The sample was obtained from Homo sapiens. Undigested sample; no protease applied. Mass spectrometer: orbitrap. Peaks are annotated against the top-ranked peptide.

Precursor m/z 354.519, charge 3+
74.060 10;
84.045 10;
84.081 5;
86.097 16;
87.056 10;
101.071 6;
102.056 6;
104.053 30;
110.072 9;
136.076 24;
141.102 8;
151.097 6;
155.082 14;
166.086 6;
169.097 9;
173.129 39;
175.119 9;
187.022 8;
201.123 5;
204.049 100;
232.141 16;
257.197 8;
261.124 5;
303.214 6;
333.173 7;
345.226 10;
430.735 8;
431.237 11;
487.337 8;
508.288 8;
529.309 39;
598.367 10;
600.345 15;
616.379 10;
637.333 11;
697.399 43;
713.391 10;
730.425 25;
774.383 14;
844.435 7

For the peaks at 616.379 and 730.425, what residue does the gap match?
That is a gap of 114.046, so it matches asparagine (N) (residue mass 114.043).

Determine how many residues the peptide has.
The peptide is 9 residues long.

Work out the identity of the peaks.
74.060 → y1²⁺
84.045 → E-H2O immonium
84.081 → K-NH3 immonium
86.097 → L/I immonium
87.056 → N immonium
102.056 → a1
104.053 → M immonium
201.123 → y2-NH3
431.237 → y7²⁺
487.337 → y4
598.367 → y5-H2O
616.379 → y5
713.391 → y6-NH3
730.425 → y6
844.435 → y7-NH3

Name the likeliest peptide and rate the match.
EAMNEIRAK (confidence 98%)